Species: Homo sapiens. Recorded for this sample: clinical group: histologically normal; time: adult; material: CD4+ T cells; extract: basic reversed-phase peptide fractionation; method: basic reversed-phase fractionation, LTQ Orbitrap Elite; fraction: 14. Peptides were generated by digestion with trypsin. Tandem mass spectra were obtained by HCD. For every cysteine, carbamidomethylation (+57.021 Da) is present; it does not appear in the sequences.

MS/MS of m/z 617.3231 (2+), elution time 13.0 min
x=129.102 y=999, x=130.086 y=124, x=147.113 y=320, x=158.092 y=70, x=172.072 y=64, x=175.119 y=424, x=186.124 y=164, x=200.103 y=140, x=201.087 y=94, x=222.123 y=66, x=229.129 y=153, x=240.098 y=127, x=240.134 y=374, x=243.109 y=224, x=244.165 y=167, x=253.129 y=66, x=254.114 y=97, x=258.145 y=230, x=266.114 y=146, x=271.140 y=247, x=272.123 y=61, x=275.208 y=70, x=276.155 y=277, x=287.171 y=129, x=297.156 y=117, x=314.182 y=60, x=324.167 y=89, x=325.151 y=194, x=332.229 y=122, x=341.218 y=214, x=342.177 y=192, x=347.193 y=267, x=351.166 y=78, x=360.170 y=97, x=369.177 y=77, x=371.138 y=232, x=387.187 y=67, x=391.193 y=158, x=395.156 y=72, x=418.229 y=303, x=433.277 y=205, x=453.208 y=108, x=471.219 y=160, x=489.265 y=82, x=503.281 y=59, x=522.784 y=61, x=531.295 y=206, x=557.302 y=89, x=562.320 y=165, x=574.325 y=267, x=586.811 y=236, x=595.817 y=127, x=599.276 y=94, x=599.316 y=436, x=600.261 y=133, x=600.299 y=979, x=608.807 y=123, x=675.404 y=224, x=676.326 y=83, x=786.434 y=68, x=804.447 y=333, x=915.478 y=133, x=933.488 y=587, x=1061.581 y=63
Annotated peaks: 129.102 y1-18, 130.086 y1-17, 147.113 y1, 275.208 y2, 287.171 internal TGK, 332.229 y3, 369.177 internal KEE-18, 387.187 internal KEE, 433.277 y4, 471.219 b8-18^2+, 522.784 y9-17^2+, 531.295 y9^2+, 562.320 y5, 608.807 precursor-17^2+, 675.404 y6, 786.434 y7-18, 804.447 y7, 915.478 y8-18, 933.488 y8, 1061.581 y9
What it could be:
#1 (+43.01)-EKEELETGKK (0.99)
Mods: carbamylation on the N-terminus
Molecular formula: C51H88N14O21
Intensity explained: 35%
Organism: Homo sapiens